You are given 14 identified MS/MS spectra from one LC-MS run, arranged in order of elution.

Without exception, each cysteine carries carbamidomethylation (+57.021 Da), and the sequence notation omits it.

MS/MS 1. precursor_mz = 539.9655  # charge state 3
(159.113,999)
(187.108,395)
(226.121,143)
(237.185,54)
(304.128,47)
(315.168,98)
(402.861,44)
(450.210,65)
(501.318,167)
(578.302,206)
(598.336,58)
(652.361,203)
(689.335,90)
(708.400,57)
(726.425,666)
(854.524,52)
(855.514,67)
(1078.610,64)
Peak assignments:
* 501.318 = y4
* 726.425 = y6 +PQ
* 854.524 = y7 +K
* 1078.610 = y9 +SH
* 652.361 = y11 2+ +PQ
* 187.108 = b2 +SV
* 315.168 = b3 +Q
* 159.113 = a2
* 226.121 = int QP
* 450.210 = int PQSH
Interpretation: SVQPQSHKPQPTRK (fairly confident, 90%)

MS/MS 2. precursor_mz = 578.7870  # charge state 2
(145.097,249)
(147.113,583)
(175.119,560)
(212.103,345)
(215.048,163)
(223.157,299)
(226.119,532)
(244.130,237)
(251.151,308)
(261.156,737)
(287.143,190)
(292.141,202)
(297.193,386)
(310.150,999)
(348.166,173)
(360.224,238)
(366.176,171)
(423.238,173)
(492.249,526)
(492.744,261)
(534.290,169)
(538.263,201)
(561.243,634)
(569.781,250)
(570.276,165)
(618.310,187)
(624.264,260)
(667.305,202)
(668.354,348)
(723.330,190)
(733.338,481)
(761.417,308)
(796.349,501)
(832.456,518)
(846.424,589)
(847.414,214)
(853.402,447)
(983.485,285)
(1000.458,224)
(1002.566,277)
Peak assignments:
* 147.113 = y1 +K
* 261.156 = y2 +N
* 360.224 = y3 +V
* 618.310 = y5 +EE
* 733.338 = y6 +D
* 846.424 = y7 +L
* 983.485 = y8 +H
* 492.249 = y8 2+
* 310.150 = b3 +TAH
* 423.238 = b4 +L
* 538.263 = b5 +D
* 667.305 = b6 +E
* 796.349 = b7 +E
* 244.130 = y2-NH3
* 292.141 = b3-H2O
* 145.097 = a2
* 223.157 = int HL-CO
* 251.151 = int HL
* 366.176 = int HLD
Interpretation: TAHLDEEVNK via the M+1 peak (fairly confident, 90%)

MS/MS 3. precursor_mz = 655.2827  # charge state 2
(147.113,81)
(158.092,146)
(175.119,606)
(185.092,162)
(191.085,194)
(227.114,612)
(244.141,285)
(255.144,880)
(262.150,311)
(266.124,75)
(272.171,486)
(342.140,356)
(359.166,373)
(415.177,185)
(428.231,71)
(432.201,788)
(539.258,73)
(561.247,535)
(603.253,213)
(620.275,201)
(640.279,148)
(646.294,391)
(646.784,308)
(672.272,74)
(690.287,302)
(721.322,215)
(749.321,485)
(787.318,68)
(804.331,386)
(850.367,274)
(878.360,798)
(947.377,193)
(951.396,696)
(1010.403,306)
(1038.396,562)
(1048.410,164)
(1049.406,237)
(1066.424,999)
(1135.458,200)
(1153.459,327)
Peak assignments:
* 175.119 = y1 +R
* 272.171 = y2 +P
* 432.201 = y3 +C
* 561.247 = y4 +E
* 690.287 = y5 +E
* 804.331 = y6 +N
* 951.396 = y7 +F
* 1066.424 = y8 +D
* 244.141 = b2 +SR
* 359.166 = b3 +D
* 620.275 = b5 +FN
* 749.321 = b6 +E
* 878.360 = b7 +E
* 1038.396 = b8 +C
* 1135.458 = b9 +P
* 158.092 = y1-NH3
* 255.144 = y2-NH3
* 415.177 = y3-NH3
* 672.272 = y5-H2O
* 1048.410 = y8-H2O
* 1049.406 = y8-NH3
* 227.114 = b2-NH3
* 342.140 = b3-NH3
* 603.253 = b5-NH3
* 721.322 = a6
* 850.367 = a7
* 1010.403 = a8
Interpretation: SRDFNEECPR (confident, 99%)

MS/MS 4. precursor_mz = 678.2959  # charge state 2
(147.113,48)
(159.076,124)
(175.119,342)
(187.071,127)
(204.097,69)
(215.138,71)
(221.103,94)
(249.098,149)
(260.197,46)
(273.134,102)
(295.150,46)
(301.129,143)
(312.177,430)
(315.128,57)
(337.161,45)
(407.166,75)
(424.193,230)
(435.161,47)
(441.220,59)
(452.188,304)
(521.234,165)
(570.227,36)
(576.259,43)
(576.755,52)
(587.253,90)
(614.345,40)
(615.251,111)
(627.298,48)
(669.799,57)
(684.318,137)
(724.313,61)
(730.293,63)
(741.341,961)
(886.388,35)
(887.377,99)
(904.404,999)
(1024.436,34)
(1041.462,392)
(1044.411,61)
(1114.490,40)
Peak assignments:
* 175.119 = y1 +R
* 312.177 = y2 +H
* 441.220 = y3 +E
* 627.298 = y4 +W
* 684.318 = y5 +G
* 741.341 = y6 +G
* 904.404 = y7 +Y
* 1041.462 = y8 +H
* 521.234 = y8 2+
* 187.071 = b2 +DA
* 315.128 = b3 +Q
* 452.188 = b4 +H
* 615.251 = b5 +Y
* 1044.411 = b9
* 295.150 = y2-NH3
* 424.193 = y3-NH3
* 724.313 = y6-NH3
* 886.388 = y7-H2O
* 887.377 = y7-NH3
* 1024.436 = y8-NH3
* 576.259 = y9-H2O 2+
* 576.755 = y9-NH3 2+
* 435.161 = b4-NH3
* 159.076 = a2
* 587.253 = a5
* 273.134 = int HY-CO
* 301.129 = int HY
* 337.161 = int AQH
Interpretation: DAQHYGGWEHR (confident, 99%)

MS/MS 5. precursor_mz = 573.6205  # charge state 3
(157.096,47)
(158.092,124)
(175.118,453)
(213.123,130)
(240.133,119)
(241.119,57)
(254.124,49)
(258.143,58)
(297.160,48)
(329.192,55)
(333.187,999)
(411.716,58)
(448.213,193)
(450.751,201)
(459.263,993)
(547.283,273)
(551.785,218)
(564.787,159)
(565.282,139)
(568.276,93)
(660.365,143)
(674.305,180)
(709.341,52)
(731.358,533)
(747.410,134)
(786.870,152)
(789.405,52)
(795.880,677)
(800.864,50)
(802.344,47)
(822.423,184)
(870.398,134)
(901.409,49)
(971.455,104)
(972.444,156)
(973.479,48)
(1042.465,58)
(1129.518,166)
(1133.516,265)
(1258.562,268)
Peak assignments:
* 175.118 = y1 +R
* 333.187 = y3 +GT
* 448.213 = y4 +D
* 547.283 = y5 +V
* 660.365 = y6 +I
* 789.405 = y7 +E
* 1133.516 = y10 +PSC
* 731.358 = y13 2+ +TAR
* 795.880 = y14 2+ +E
* 258.143 = b2 +KE
* 158.092 = y1-NH3
* 786.870 = y14-H2O 2+
* 240.133 = b2-H2O
* 241.119 = b2-NH3
* 1042.465 = b9-NH3
* 329.192 = int TAR
Interpretation: KETARPSCEIVDGTR (confident, 99%)

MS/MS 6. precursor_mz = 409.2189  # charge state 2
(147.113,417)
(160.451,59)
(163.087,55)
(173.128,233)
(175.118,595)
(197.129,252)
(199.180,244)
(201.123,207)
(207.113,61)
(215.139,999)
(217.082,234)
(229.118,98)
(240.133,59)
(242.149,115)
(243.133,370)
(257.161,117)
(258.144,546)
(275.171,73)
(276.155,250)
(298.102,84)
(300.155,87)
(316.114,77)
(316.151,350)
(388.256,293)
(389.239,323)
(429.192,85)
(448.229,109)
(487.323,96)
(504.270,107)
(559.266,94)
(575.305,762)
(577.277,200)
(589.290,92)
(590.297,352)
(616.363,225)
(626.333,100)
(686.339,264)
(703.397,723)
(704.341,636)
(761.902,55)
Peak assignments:
* 147.113 = y1 +K
* 276.155 = y2 +E
* 389.239 = y3 +L
* 504.270 = y4 +D
* 575.305 = y5 +A
* 704.341 = y6 +E
* 243.133 = b2 +LE
* 429.192 = b4 +AD
* 258.144 = y2-H2O
* 686.339 = y6-H2O
* 215.139 = a2
* 201.123 = int DL-CO
* 229.118 = int DL
* 298.102 = int EAD-H2O
* 300.155 = int ADL
* 316.114 = int EAD
Interpretation: LEADLEK (fairly confident, 95%)

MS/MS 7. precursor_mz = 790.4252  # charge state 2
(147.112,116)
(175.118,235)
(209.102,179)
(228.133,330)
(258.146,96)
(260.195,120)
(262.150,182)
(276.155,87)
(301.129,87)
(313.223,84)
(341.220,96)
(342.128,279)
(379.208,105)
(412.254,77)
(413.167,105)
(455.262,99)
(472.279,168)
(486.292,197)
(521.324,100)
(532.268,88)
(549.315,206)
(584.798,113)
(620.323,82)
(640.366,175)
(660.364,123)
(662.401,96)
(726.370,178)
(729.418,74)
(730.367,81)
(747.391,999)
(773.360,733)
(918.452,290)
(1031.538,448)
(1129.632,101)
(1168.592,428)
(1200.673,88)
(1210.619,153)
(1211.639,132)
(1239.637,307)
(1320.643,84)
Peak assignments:
* 147.112 = y1 +K
* 260.195 = y2 +L
* 660.364 = y5 +ERD
* 918.452 = y7 +EE
* 1031.538 = y8 +L
* 1168.592 = y9 +H
* 584.798 = y9 2+
* 1239.637 = y10 +A
* 620.323 = y10 2+
* 228.133 = b3 +AGV
* 341.220 = b4 +L
* 412.254 = b5 +A
* 549.315 = b6 +H
* 662.401 = b7 +L
* 1320.643 = b12
* 313.223 = a4
Interpretation: AGVLAHLEEERDLK (confident, 99%)

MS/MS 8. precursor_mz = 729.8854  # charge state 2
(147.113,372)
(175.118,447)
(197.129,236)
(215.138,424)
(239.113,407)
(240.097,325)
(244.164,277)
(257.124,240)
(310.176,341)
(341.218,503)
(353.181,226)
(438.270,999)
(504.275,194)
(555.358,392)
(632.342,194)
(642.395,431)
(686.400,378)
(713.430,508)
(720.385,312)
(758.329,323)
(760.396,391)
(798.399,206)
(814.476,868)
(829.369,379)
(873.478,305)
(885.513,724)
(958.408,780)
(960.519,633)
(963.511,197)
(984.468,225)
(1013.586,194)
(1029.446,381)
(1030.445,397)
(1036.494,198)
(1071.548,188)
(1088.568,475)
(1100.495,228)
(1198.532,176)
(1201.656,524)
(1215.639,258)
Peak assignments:
* 175.118 = y1 +R
* 504.275 = y4 +SIE
* 632.342 = y5 +Q
* 760.396 = y6 +Q
* 873.478 = y7 +I
* 960.519 = y8 +S
* 1088.568 = y9 +Q
* 1201.656 = y10 +I
* 257.124 = b2 +QQ
* 1071.548 = y9-NH3
* 239.113 = b2-H2O
* 240.097 = b2-NH3
* 353.181 = b3-NH3
* 720.385 = p-H2O 2+
Interpretation: QQIQSIQQSIER via the M+1 peak (fairly confident, 90%)

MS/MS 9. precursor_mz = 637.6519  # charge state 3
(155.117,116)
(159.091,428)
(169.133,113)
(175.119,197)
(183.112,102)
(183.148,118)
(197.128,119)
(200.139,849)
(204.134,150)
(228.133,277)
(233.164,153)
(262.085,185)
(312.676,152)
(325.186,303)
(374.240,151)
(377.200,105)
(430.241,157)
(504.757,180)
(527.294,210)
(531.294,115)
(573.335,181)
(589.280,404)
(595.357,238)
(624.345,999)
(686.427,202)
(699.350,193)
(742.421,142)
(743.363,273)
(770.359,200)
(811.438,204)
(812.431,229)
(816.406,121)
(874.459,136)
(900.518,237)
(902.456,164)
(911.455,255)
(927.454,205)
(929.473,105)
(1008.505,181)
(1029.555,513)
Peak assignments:
* 175.119 = y1 +R
* 430.241 = y4 +PGT
* 527.294 = y5 +P
* 624.345 = y6 +P
* 312.676 = y6 2+
* 812.431 = y8 +ST
* 927.454 = y9 +D
* 262.085 = b2 +TC
* 699.350 = b6
* 1008.505 = y10-H2O
* 504.757 = y10-H2O 2+
* 325.186 = int PVQ
* 159.091 = immonium W
Interpretation: TCPVQLWVDSTPPPGTR (confident, 99%)

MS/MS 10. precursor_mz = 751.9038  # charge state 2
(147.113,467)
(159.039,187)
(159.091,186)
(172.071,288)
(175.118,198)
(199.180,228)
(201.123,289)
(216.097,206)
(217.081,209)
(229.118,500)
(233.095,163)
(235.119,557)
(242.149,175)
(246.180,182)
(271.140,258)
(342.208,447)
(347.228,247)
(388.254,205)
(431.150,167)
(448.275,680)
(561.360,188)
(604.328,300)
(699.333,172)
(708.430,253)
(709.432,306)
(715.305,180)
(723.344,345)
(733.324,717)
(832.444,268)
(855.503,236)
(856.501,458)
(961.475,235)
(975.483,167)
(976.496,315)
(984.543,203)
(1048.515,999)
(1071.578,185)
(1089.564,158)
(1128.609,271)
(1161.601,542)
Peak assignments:
* 147.113 = y1 +K
* 388.254 = y3 +LQ
* 604.328 = y5 +SE
* 832.444 = y7 +DI
* 961.475 = y8 +E
* 1048.515 = y9 +S
* 1161.601 = y10 +I
* 229.118 = b2 +LD
* 342.208 = b3 +I
* 201.123 = a2
Interpretation: LDIISEDISELQK (confident, 99%)

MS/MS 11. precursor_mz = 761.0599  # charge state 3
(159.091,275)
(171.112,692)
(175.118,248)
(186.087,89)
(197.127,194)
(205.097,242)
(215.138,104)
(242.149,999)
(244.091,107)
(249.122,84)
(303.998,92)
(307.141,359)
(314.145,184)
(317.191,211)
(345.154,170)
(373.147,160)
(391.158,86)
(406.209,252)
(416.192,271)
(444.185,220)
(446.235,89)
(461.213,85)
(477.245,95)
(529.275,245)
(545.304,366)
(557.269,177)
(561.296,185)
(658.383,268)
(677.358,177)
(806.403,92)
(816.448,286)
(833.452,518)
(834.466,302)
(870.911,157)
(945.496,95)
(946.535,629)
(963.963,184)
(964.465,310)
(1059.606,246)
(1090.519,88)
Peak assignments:
* 175.118 = y1 +R
* 317.191 = y3 +AA
* 446.235 = y4 +E
* 545.304 = y5 +V
* 658.383 = y6 +I
* 816.448 = y8 +SA
* 945.496 = y9 +E
* 806.403 = y14 2+
* 963.963 = y16 2+ +WE
* 171.112 = b2 +GL
* 242.149 = b3 +A
* 159.091 = immonium W
* 964.465 = y16 2+ 13C
Interpretation: GLALWEAYREFESAIVEAAR (confident, 99%)

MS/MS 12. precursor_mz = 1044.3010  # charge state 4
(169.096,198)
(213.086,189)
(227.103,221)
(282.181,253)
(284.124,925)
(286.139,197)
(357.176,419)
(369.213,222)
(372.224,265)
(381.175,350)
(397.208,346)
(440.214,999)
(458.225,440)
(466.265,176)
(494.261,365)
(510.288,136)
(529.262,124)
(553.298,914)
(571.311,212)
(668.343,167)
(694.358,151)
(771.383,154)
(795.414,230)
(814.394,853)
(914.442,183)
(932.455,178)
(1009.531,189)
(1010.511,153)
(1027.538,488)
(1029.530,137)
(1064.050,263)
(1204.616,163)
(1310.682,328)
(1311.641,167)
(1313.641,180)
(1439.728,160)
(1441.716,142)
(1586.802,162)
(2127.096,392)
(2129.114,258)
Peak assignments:
* 372.224 = y4
* 694.358 = y7 +GQH
* 795.414 = y8 +T
* 1009.531 = y10 +TI
* 1439.728 = y14
* 1586.802 = y15 +F
* 2127.096 = y20
* 1064.050 = y20 2+
* 1204.616 = y23 2+ +PAL
* 1310.682 = y25 2+ +PD
* 668.343 = b6
* 932.455 = b8 +YT
* 1441.716 = b13
* 814.394 = b7-NH3
* 914.442 = b8-H2O
* 458.225 = b8-NH3 2+
* 1027.538 = b9-H2O
* 1311.641 = b12-NH3
* 282.181 = int PAL
* 284.124 = int PEG
* 381.175 = int PDPA
* 397.208 = int LPEG
* 494.261 = int PDPAL
* 510.288 = int PEGLL
Interpretation: QAHALFYTLPEGLLPDPALPCGLLFSTLETITGQHPAGK (fairly confident, 90%)

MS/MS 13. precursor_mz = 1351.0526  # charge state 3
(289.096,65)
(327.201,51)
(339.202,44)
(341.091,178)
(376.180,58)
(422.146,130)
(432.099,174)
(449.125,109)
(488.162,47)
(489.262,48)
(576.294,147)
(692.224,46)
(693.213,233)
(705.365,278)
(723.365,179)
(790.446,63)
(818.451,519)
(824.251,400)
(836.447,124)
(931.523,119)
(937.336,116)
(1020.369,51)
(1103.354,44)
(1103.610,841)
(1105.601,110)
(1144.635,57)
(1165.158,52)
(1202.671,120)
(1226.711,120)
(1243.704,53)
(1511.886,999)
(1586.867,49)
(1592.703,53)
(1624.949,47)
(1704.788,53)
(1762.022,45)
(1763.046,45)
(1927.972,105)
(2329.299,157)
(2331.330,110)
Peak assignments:
* 376.180 = y3 +NDK
* 489.262 = y4 +L
* 576.294 = y5 +S
* 723.365 = y6 +F
* 836.447 = y7 +I
* 1103.610 = y10 +PGI
* 1202.671 = y11 +V
* 1511.886 = y14 +PVL
* 1624.949 = y15 +I
* 1762.022 = y16 +H
* 2329.299 = y22
* 1165.158 = y22 2+
* 289.096 = b2 +QC
* 449.125 = b3 +C
* 705.365 = y6-H2O
* 818.451 = y7-H2O
* 931.523 = y8-H2O
* 432.099 = b3-NH3
* 692.224 = b5-H2O
* 693.213 = b5-NH3
* 824.251 = b6-NH3
* 937.336 = b7-NH3
* 1592.703 = b13-NH3
* 1704.788 = b14-H2O
* 327.201 = int LVN
* 339.202 = int LPGA
* 422.146 = int CFN
Interpretation: QCCFNMLTELVNVLPGALTQHIPVLVPGIIFSLNDK (fairly confident, 90%)

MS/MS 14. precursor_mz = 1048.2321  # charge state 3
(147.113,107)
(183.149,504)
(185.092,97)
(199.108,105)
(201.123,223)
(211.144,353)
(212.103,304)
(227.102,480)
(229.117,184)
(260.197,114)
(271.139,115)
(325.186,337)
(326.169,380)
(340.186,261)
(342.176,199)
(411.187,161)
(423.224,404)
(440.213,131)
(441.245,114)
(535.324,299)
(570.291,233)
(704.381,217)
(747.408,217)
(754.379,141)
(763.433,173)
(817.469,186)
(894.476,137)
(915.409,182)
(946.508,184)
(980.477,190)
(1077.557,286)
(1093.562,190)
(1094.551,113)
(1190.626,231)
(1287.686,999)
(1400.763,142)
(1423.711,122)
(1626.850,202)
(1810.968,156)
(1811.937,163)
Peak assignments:
* 147.113 = y1 +K
* 260.197 = y2 +L
* 704.381 = y6
* 817.469 = y7 +L
* 946.508 = y8 +E
* 1077.557 = y9 +M
* 1190.626 = y10 +L
* 1287.686 = y11 +P
* 1400.763 = y12 +L
* 1626.850 = y14 +PE
* 1810.968 = y16 +PS
* 1093.562 = y19 2+ +LDF
* 229.117 = b2 +DI
* 326.169 = b3 +P
* 763.433 = b7
* 201.123 = a2
* 183.149 = int IP-CO
* 185.092 = int PS
* 199.108 = int PE-CO
* 211.144 = int IP
* 212.103 = int PN
* 227.102 = int PE
* 325.186 = int IPN
* 340.186 = int PEL
* 411.187 = int PSPE
* 423.224 = int PPLD
* 535.324 = int PIPNL
* 570.291 = int PPLDF
Interpretation: DIPIPNLPPLDFPSPELPLMELSEDILK (fairly confident, 90%)

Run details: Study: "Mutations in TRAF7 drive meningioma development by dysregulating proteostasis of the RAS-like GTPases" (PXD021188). Source organism: Homo sapiens. Sample details: material: primary meningeal cells; extract: tryptic digest, total proteome. The protein sample was treated with trypsin for digestion. Source instrument: Q Exactive HF.